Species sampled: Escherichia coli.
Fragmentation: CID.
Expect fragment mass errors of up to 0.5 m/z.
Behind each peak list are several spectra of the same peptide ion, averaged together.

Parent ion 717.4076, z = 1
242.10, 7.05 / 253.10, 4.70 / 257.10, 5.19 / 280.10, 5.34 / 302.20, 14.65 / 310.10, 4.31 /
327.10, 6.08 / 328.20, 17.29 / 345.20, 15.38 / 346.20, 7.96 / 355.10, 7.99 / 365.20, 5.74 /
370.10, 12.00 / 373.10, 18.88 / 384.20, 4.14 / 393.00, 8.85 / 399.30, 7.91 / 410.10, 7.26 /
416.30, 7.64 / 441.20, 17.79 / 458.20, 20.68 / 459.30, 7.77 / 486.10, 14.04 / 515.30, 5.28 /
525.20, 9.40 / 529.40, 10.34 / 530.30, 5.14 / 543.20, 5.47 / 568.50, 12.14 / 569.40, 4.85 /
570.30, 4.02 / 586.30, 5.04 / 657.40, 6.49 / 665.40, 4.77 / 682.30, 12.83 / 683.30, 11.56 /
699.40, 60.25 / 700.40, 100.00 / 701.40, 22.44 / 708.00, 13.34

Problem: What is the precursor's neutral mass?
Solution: The m/z less the proton mass (1.00728), all multiplied by 1, is 716.400 Da.

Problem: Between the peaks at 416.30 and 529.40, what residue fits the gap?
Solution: Between the peaks lies a gap of 113.10, matching leucine or isoleucine (L/I), for which the residue mass is 113.08.

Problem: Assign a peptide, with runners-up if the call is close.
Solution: MGLALGR
Probability: 0.99
Not ruled out: none in contention

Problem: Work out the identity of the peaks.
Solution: y4 at 416.30, y5 at 529.40, b3 at 302.20, b4 at 373.10, y3-NH3 at 328.20, b6-H2O at 525.20, a5 at 458.20, y3 or a4 at 345.20, p-H2O at 699.40, p-NH3 at 700.40